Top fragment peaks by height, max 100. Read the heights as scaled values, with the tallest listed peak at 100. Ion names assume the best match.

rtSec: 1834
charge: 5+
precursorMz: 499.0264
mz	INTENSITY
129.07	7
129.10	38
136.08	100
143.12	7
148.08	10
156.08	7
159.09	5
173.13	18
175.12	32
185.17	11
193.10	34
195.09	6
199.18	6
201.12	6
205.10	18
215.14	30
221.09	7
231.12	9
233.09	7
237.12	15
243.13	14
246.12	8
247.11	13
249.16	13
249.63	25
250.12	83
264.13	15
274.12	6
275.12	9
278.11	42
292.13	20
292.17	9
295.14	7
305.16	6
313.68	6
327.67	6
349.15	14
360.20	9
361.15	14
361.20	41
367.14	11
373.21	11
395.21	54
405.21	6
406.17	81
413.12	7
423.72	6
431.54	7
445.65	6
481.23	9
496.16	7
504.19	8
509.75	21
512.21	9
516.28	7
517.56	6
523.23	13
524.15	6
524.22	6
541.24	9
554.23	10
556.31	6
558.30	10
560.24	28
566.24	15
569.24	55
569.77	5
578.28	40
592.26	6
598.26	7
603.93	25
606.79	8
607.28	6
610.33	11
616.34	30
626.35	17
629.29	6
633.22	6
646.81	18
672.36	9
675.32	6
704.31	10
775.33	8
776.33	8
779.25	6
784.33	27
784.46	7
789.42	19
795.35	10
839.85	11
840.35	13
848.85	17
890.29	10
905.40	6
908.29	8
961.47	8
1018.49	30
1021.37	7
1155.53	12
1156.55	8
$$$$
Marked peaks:
- y1 +R, 175.12
- y2 +W, 361.20
- y3²⁺ +H, 249.63
- y4 +K, 626.35
- y4²⁺, 313.68
- y5 +Y, 789.42
- y5²⁺, 395.21
- y7 +GD, 961.47
- y8 +G, 1018.49
- y8²⁺, 509.75
- y9²⁺ +H, 578.28
- y10²⁺ +H, 646.81
- y10³⁺, 431.54
- y11²⁺ +D, 704.31
- y12²⁺ +C[Carbamidomethyl], 784.33
- y12³⁺, 523.23
- y13²⁺ +E, 848.85
- y13³⁺, 566.24
- y14²⁺ +L, 905.40
- y14³⁺, 603.93
- b2 +[Carbamidomethyl]-GY, 278.11
- b3 +Q, 406.17
- b4 +Y, 569.24
- y9-NH3²⁺, 569.77
- y12-H2O²⁺, 775.33
- y13-H2O²⁺, 839.85
- y13-NH3²⁺, 840.35
- a2, 250.12
- a4, 541.24
- internal-HG, 195.09
- internal-LE-CO, 215.14
- internal-LE, 243.13
- internal-YQ-CO, 264.13
- internal-HH, 275.12
- internal-YQ, 292.13
- internal-YK, 292.17
- internal-HGGD, 367.14
- internal-QYI, 405.21
- internal-C[Carbamidomethyl]DH, 413.12
- immonium Y, 136.08
- immonium W, 159.09
Plausible peptides: {"[Carbamidomethyl]-GYQYILEC[Carbamidomethyl]DHHGGDYKHWR": "likely, 75%", "something else": "long shot, 25%"}
Neutral mass: 2490.096 Da

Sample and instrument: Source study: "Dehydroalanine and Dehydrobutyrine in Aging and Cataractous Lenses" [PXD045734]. Organism: Homo sapiens. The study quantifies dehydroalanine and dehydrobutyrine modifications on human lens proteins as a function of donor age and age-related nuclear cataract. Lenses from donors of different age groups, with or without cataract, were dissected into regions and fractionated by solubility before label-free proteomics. Conditions of this sample: material: lens fiber cells; extract: urea-insoluble fraction. enzyme=trypsin. Note that the data were acquired on Q Exactive with HCD fragmentation.